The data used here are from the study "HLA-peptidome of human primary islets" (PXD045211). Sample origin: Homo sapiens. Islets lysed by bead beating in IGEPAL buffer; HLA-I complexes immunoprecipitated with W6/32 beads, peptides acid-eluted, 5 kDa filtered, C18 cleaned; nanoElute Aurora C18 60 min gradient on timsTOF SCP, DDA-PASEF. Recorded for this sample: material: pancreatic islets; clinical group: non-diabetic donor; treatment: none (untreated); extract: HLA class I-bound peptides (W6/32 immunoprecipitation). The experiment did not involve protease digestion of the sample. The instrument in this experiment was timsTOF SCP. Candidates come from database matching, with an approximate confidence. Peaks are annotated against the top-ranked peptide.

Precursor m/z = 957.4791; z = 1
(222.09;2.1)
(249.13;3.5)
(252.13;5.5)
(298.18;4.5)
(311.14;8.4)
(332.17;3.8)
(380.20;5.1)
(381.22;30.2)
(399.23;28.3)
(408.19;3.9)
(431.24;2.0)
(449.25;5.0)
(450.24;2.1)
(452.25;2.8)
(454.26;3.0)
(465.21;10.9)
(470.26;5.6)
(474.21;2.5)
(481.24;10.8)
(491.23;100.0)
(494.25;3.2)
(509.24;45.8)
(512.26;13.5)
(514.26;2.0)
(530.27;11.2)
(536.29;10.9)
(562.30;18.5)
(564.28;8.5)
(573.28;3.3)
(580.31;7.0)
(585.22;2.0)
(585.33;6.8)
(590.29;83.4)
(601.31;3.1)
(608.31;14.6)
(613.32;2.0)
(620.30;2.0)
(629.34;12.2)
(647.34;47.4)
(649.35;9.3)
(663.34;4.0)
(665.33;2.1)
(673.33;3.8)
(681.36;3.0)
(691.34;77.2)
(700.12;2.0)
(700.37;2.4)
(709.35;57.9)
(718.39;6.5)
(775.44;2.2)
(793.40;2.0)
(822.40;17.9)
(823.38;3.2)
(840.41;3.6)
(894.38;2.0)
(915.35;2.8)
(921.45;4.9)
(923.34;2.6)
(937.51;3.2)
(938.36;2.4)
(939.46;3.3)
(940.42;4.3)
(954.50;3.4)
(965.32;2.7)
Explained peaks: {"249.13": "y2", "449.25": "y4", "647.34": "y6", "718.39": "y7", "311.14": "b3", "408.19": "b4", "509.24": "b5", "608.31": "b6", "709.35": "b7", "840.41": "b8", "332.17": "y3-18", "431.24": "y4-18", "629.34": "y6-18", "700.37": "y7-18", "491.23": "b5-18", "590.29": "b6-18", "691.34": "b7-18", "822.40": "b8-18", "823.38": "b8-17", "380.20": "a4", "481.24": "a5", "580.31": "a6", "681.36": "a7", "939.46": "prec-18", "298.18": "int PTV", "399.23": "int PTVT", "530.27": "int PTVTM", "450.24": "y4 iso1"}
Likeliest peptide: [-17.0265]-QQAPTVTMV (prob. 0.99)
Modified residues: cyclisation to pyroglutamate on the N-terminus
Monoisotopic mass: 956.4637 Da
Taxon: Homo sapiens
Residues whose order the peaks leave open: Q1-Q2